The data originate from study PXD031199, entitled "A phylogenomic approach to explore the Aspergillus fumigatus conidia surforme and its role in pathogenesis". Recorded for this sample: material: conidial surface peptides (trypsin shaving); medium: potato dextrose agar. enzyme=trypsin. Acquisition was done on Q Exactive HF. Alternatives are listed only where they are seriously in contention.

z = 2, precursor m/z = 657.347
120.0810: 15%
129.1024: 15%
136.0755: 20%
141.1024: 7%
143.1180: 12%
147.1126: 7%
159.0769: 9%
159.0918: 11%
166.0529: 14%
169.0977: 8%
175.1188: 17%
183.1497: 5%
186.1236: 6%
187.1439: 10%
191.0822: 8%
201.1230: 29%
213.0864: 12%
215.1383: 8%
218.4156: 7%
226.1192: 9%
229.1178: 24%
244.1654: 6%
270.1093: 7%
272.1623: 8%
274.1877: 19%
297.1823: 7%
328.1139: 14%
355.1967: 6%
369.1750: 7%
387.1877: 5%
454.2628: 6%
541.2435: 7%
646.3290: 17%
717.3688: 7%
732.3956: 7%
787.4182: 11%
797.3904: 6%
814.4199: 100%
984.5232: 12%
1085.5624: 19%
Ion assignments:
m/z 141.10: PA-CO internal
m/z 159.08: TG internal
m/z 159.09: immonium W
m/z 169.10: PA internal
m/z 175.12: y1
m/z 201.12: a2
m/z 226.12: PAG internal
m/z 229.12: b2
m/z 272.16: TGL internal
m/z 274.19: y2
m/z 369.18: b4-H2O
m/z 387.19: b4
m/z 541.24: PAGWE internal
m/z 646.33: y5
m/z 717.37: y6
m/z 797.39: y7-NH3
m/z 814.42: y7
m/z 984.52: y9
m/z 1085.56: y10
Possible peptides:
1. VETGLPAGWEVR - very strong, 99%
PTMs: none | Formula: C59H92N16O18 | Monoisotopic mass: 1312.6776 Da | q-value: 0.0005 | Measured neutral mass: 1312.679 Da | Stretches of unproven order: V1-E2, G8-E10